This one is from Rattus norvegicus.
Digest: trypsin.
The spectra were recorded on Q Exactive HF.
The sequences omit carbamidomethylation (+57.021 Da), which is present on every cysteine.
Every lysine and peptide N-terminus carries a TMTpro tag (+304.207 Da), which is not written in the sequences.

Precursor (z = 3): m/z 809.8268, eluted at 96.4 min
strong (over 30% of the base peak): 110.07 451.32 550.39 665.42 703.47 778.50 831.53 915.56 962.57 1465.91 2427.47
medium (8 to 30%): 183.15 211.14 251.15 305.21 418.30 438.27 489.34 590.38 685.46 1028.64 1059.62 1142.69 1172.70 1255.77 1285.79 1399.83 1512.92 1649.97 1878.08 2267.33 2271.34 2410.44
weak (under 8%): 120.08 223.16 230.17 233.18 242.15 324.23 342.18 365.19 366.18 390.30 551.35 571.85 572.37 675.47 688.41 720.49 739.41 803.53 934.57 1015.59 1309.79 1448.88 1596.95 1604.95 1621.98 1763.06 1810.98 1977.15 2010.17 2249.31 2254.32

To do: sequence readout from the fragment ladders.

The precursor ion (m/z 809.8268, charge 3+) has a neutral mass of 2426.459 Da.

Starting from water plus a proton (19.018), the y series reads from the C-terminus:
y1 451.32: +432.30 = K(+304.21)
y2 550.39: +99.07 = V
y3 665.42: +115.03 = D
y4 778.50: +113.08 = L/I
y5 915.56: +137.06 = H
y6 1028.64: +113.08 = L/I
y7 1142.69: +114.05 = N
y8 1255.77: +113.08 = L/I
y10 1465.91: +210.14 = a gap that fits L/I + P (order open)
y11 1596.95: +131.04 = M
y(n) 2010.17: +413.22 = an unresolved gap
Last y ion to whole peptide (MH+): 417.30 = L/I with the terminal +304.21

Starting from a proton (1.007), the b series reads from the N-terminus:
b1 418.30: +417.29 = L/I with the terminal +304.21
b2 489.34: +71.04 = A
b3 590.38: +101.04 = T
b4 703.47: +113.09 = L/I
b5 831.53: +128.06 = Q
b6 962.57: +131.04 = M
b7 1059.62: +97.05 = P
b8 1172.70: +113.08 = L/I
b9 1285.79: +113.09 = L/I
b10 1399.83: +114.04 = N
b11 1512.92: +113.09 = L/I
b12 1649.97: +137.05 = H
b13 1763.06: +113.09 = L/I
b14 1878.08: +115.02 = D
b15 1977.15: +99.07 = V
Gap between the last b ion and the whole peptide (MH+, less water): 432.31 = K(+304.21)

It matches IATLQMPLLNLHLDVK, which is 2426.458 Da by calculation. Telling L from I takes more than these masses.

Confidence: very high
Assignments:
962.57	b6
831.53	b5
915.56	y5
778.50	y4
665.42	y3
2427.47	prec
110.07	H immonium
703.47	b4
451.32	y1
1465.91	y10
550.39	y2
590.38	b3
418.30	b1
1512.92	b11
1172.70	b8
1059.62	b7
1878.08	b14
489.34	b2
1142.69	y7
685.46	b4-H2O
1028.64	y6
438.27	PLLN internal
211.14	PL internal
1285.79	b9
251.15	LH internal
1649.97	b12
183.15	PL-CO internal
1399.83	b10
305.21	whole tag
1255.77	y8
390.30	a1
1596.95	y11
572.37	b3-H2O
551.35	PLLNL internal
223.16	LH-CO internal
934.57	a6
324.23	PLL internal
688.41	PLLNLH internal
1977.15	b15
803.53	a5
1621.98	a12
1763.06	b13
242.15	LQ internal
1448.88	y10-NH3
2010.17	y15
366.18	HLD internal
342.18	MPL internal
675.47	a4
571.85	y7++
365.19	NLH internal